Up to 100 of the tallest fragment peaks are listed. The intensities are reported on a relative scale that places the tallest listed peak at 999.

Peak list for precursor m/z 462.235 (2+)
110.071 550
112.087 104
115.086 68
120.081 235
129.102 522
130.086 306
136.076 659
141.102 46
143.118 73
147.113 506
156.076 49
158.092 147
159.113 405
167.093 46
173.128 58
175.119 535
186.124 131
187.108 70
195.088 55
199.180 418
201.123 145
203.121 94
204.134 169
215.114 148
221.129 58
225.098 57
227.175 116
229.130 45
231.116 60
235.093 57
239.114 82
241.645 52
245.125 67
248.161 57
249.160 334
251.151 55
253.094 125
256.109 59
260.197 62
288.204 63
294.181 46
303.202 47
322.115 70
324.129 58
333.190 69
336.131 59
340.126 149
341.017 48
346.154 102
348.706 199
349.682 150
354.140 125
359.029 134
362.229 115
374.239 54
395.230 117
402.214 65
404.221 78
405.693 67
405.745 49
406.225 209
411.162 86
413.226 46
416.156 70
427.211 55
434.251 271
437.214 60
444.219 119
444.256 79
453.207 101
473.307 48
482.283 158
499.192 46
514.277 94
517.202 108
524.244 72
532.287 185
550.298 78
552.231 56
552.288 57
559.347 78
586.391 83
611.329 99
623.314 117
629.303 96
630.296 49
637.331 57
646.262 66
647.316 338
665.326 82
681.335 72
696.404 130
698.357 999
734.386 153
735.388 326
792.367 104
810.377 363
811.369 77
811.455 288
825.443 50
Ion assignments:
ion	m/z
imm(H)	110.071
imm(F)	120.081
y(1)-H2O	129.102
y(1)-NH3	130.086
imm(Y)	136.076
y(1)	147.113
a(2)	249.160
y(2)	294.181
internal-DHT-H2O	336.131
internal-DHT	354.140
y(3)	395.230
y(6)++	405.693
internal-YDH	416.156
y(4)-H2O	514.277
internal-YDHT	517.202
y(4)	532.287
y(5)-H2O	629.303
y(5)	647.316
y(6)-H2O	792.367
y(6)	810.377
Peptide candidates:
1) LYDHTFK	confident, 99%
Mods: none
Monoisotopic mass: 922.4549 Da
Protein's organism: Dehalobacter restrictus

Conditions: Organism: Dehalobacter restrictus. Proteins were proteolysed with trypsin. Instrument: Orbitrap Exploris 480; fragmentation: HCD.